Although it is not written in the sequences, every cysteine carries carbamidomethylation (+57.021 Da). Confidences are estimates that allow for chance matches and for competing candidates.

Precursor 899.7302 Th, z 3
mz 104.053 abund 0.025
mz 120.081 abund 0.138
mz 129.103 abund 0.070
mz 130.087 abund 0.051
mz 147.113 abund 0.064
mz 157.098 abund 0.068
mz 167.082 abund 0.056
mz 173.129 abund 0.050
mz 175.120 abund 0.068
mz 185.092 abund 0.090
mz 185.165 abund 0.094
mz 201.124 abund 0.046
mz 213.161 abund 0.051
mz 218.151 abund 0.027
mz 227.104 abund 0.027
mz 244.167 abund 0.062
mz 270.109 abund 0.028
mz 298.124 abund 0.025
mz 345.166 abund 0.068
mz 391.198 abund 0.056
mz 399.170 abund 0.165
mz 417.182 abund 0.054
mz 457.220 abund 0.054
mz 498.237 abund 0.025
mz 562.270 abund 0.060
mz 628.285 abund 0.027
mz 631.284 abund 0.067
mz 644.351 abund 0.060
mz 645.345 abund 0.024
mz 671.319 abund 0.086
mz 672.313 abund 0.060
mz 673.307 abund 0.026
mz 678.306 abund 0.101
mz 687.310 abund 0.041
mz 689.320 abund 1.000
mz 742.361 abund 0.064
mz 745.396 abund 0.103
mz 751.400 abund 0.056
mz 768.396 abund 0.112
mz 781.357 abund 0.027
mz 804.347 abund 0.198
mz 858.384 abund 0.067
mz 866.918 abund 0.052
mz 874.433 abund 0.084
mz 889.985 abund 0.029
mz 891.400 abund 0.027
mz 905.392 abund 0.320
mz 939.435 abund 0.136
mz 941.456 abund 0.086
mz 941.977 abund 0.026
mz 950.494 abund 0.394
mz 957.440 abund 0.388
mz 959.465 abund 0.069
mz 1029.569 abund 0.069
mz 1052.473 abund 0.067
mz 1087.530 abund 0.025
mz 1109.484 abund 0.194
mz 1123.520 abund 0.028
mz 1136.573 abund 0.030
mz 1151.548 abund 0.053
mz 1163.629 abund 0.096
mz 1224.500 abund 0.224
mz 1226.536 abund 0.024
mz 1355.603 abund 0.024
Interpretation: VGETFHASQPSMTVDGFTDPSNSER via the M+1 peak (prob. 0.90)
PTMs: none | Calculated mass: 2695.1820 Da | Bond coverage: 13 of 24 | From protein: Mothers against decapentaplegic homolog 3 (SMAD3, P84022) | Measured neutral mass: 2696.169 Da (M+1 peak)
Fragment matches:
104.053: imm. M
120.081: imm. F
129.103: a2
157.098: b2
167.082: int(PS-H2O)
173.129: int(TV-CO)
175.120: y1
185.092: int(PS)
201.124: int(TV)
345.166: y6^2+
391.198: y3
417.182: int(PSMT)
457.220: int(TFHA)
562.270: b11-H2O^2+
628.285: b12-NH3^2+
671.319: b6
678.306: b13-H2O^2+
687.310: b13^2+
689.320: y6
742.361: b7
804.347: y7
905.392: y8
939.435: b9-H2O
957.440: b9
1052.473: y9
1109.484: y10
1123.520: b11-H2O
1224.500: y11
1355.603: b13-H2O

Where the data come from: Taxon: Homo sapiens. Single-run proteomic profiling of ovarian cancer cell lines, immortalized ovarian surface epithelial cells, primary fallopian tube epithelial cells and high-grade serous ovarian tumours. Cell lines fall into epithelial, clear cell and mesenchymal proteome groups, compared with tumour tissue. The sample: material: cell line; strain: PEO1. Protease: trypsin. Which fragmentation method? HCD.